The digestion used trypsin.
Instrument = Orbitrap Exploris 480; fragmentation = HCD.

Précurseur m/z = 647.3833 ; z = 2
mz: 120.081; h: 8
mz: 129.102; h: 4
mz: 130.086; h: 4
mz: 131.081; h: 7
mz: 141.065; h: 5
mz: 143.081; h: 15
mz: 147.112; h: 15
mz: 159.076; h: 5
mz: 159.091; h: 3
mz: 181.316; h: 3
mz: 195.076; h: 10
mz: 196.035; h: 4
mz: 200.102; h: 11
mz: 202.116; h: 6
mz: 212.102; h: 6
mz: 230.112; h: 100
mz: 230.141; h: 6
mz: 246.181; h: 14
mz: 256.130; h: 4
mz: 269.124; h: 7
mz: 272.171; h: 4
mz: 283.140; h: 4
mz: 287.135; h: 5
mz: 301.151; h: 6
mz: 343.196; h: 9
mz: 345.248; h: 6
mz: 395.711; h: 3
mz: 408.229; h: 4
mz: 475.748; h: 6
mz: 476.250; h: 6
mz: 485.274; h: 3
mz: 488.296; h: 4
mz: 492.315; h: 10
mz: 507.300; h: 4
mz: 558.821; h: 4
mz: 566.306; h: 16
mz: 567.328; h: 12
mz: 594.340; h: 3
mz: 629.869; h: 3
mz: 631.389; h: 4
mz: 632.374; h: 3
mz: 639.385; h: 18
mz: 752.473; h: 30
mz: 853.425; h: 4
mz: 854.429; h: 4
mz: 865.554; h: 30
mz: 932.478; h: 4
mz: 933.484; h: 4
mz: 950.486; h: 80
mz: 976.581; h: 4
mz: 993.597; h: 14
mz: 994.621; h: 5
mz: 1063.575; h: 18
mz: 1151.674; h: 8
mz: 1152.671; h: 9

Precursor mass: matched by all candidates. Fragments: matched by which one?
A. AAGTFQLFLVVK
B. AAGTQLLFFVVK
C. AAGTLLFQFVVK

B - AAGTQLLFFVVK.

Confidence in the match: near certain
Peak annotations: {"147.112": "y1", "246.181": "y2", "345.248": "y3", "492.315": "y4", "639.385": "y5", "752.473": "y6", "865.554": "y7", "993.597": "y8", "1151.674": "y10", "143.081": "b2", "200.102": "b3", "301.151": "b4", "129.102": "y1-H2O", "130.086": "y1-NH3", "976.581": "y8-NH3", "567.328": "y10-H2O++", "283.140": "b4-H2O", "932.478": "b9-NH3", "212.102": "internal AGT-H2O", "230.112": "internal AGT", "269.124": "internal GTQ-H2O", "287.135": "internal GTQ", "343.196": "internal TQL", "408.229": "internal LFF", "120.081": "Imm-F", "933.484": "b9-NH3 M+1", "1152.671": "y10 M+1"}